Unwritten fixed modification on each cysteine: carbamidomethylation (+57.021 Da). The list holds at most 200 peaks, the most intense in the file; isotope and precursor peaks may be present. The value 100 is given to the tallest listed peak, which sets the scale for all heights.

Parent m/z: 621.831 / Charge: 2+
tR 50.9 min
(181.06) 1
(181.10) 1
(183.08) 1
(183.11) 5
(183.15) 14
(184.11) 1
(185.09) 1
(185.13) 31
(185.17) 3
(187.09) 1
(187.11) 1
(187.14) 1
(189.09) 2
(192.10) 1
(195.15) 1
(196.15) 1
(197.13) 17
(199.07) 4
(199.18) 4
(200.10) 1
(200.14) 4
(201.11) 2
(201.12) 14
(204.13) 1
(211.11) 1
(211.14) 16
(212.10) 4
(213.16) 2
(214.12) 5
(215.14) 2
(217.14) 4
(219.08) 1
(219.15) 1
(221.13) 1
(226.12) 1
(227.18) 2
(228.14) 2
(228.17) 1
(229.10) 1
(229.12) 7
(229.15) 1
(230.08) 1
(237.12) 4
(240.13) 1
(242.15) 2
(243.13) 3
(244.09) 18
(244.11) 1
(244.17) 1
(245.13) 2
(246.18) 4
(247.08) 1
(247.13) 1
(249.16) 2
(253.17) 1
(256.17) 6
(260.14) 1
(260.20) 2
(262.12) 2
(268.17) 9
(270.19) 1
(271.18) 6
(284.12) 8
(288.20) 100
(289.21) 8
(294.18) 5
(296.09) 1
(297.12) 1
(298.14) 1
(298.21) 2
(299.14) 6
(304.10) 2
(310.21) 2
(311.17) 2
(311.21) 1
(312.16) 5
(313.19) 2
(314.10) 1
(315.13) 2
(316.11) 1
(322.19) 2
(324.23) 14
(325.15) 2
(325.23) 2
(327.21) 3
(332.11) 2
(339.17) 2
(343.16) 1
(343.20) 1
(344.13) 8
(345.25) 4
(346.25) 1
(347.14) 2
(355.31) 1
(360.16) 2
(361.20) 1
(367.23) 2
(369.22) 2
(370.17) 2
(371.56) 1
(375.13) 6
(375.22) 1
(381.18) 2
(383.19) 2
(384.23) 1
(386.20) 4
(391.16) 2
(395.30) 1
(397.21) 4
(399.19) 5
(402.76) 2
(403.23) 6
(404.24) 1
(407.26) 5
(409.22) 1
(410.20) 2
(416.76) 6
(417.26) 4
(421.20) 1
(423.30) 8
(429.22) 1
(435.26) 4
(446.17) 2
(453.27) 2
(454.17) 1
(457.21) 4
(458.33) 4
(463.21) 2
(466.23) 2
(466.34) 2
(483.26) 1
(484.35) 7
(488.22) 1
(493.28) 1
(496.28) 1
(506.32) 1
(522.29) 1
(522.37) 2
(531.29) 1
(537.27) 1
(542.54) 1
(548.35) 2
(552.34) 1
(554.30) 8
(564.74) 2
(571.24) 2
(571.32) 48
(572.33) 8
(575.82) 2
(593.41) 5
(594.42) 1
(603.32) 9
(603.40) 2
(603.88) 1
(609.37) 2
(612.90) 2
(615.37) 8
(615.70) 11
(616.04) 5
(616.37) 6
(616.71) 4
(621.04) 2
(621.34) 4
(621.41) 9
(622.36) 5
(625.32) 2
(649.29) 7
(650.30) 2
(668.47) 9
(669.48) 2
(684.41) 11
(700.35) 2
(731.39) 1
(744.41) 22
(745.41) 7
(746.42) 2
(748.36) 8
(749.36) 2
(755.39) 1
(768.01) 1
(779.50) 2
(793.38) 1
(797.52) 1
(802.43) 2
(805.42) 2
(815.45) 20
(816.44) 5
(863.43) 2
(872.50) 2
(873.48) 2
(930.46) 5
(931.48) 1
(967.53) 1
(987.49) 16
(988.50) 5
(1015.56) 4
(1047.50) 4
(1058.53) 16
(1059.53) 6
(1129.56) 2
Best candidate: LAAGDMIPADLR - 99%
Mods: none
Calculated mass: 1241.6438 Da
Intensity explained: 48%
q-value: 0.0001
Precursor neutral mass: 1241.647 Da
Order not shown by the fragments: P8-A9, L11-R12
Peaks accounted for: 183.15 is int. IP-CO | 185.13 is b_2 | 200.10 is int. AAG | 201.12 is int. DL-CO | 211.14 is int. IP | 217.14 is int. MI-CO | 219.08 is int. DM-CO | 228.17 is a_3 | 229.12 is int. DL | 244.09 is int. AGD | 245.13 is int. MI | 247.08 is int. DM | 256.17 is b_3 | 271.18 is y_2-NH3 | 284.12 is int. PAD | 288.20 is y_2 | 289.21 is y_2 iso1 | 304.10 is int. GDM | 313.19 is b_4 | 315.13 is int. AAGD | 360.16 is int. DMI | 375.13 is int. AGDM | 386.20 is y_3-NH3 | 397.21 is int. IPAD | 403.23 is y_3 | 404.24 is y_3 iso1 | 410.20 is b_5-H2O | 457.21 is int. DMIP | 554.30 is y_5-NH3 | 571.32 is y_5 | 572.33 is y_5 iso1 | 684.41 is y_6 | 815.45 is y_7 | 816.44 is y_7 iso1 | 930.46 is y_8 | 987.49 is y_9 | 988.50 is y_9 iso1 | 1058.53 is y_10 | 1059.53 is y_10 iso1 | 1129.56 is y_11

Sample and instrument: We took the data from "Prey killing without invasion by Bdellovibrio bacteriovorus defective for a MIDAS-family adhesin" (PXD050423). Sample conditions: organism: Escherichia coli prey with Bdellovibrio bacteriovorus predator; strain: B. bacteriovorus HD100 Δbd0875 on E. coli S17-1; material: empty bdelloplasts enriched by Percoll gradient; genotype: predator deletion of bd0875 (MIDAS adhesin). The digest was prepared with trypsin. Note that the data were acquired on Q Exactive with HCD fragmentation.